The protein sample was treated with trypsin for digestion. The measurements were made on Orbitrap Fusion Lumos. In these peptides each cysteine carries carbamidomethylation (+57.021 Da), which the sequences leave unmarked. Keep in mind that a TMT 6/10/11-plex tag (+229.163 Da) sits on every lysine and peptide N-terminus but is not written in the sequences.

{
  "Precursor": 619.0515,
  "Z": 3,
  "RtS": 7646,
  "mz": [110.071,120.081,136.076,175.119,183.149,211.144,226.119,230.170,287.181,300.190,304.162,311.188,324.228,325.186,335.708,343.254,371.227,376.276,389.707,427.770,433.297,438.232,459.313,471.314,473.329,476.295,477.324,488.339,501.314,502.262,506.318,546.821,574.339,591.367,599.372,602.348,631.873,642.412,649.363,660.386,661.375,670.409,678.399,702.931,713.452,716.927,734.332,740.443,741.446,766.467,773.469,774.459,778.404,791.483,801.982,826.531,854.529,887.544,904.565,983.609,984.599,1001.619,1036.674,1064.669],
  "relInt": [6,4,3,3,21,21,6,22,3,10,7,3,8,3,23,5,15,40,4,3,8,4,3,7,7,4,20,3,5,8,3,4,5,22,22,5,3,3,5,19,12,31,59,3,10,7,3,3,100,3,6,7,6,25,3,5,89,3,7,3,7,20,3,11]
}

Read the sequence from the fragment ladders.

The uncharged mass of the precursor at m/z 619.0515 (3+) is 1854.133 Da.

y-ion series, C-terminus onward, starting at 19.018 (water plus a proton):
y1 376.276: +357.258 = K(+229.16)
y2 477.324: +101.048 = T
y3 591.367: +114.043 = N
y4 678.399: +87.032 = S
y5 791.483: +113.084 = L/I
y6 904.565: +113.082 = L/I
y7 1001.619: +97.054 = P
Between the last y ion and the whole peptide (MH+): 853.52 = residues not identified by this step

b fragments, read from the N-terminus, starting with one proton (1.007):
b1 343.254: +342.247 = L/I with the terminal +229.16
b2 471.314: +128.060 = Q
b3 599.372: +128.058 = Q
b4 670.409: +71.037 = A
b5 741.446: +71.037 = A
b6 854.529: +113.083 = L/I
b8 1064.669: +210.140 = a gap that may be L/I + P (this step gives no order)

Peptide: LQQAALPLLSNTK | calculated mass: 1854.134 Da. Telling L from I takes more than these masses.

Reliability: 0.99
Peak identities:
internal LP-CO: 183.149
internal LP: 211.144
intact tag: 230.170
y3-H2O^2: 287.181
internal LPL: 324.228
b1: 343.254
y1: 376.276
y2-H2O: 459.313
b2: 471.314
y2: 477.324
y7^2: 501.314
y3-NH3: 574.339
y3: 591.367
b3: 599.372
a4: 642.412
y4-H2O: 660.386
y4-NH3: 661.375
b4: 670.409
y4: 678.399
a5: 713.452
b5: 741.446
y5-H2O: 773.469
y5-NH3: 774.459
y5: 791.483
a6: 826.531
b6: 854.529
y6-NH3: 887.544
y6: 904.565
y7-H2O: 983.609
y7-NH3: 984.599
y7: 1001.619
a8: 1036.674
b8: 1064.669